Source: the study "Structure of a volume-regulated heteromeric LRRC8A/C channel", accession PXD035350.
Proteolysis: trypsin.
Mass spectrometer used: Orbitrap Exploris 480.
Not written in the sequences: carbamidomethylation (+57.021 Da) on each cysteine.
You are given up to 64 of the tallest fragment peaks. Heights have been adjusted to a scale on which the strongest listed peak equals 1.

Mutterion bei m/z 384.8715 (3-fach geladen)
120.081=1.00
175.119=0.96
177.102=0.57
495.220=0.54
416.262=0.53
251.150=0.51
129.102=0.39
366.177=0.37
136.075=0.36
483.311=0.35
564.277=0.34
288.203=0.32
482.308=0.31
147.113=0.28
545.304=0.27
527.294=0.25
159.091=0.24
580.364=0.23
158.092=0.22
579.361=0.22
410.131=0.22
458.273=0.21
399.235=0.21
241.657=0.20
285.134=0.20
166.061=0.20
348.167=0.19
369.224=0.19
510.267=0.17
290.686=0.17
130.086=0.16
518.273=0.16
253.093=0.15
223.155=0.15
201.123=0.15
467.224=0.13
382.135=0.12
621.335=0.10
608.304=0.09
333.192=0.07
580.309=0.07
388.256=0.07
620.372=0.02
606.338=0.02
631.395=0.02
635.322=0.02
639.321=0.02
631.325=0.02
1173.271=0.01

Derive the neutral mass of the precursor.
1151.593 Da, obtained as 3 × (m/z − 1.00728).

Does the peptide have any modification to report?
No, none.

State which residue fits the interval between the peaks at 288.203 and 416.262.
For a gap of 128.059, the match is glutamine (Q), with residue mass 128.059.

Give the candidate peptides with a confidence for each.
LHDELEQIR
Chance of being right: 0.99
Other contenders: -

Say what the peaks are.
158.092,y1-NH3
175.119,y1
223.155,a2
251.150,b2
288.203,y2
348.167,b3-H2O
366.177,b3
382.135,HDE internal
399.235,y3-NH3
416.262,y3
467.224,a4
495.220,b4
527.294,y4-H2O
545.304,y4
580.309,a5
608.304,b5

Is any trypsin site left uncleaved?
None.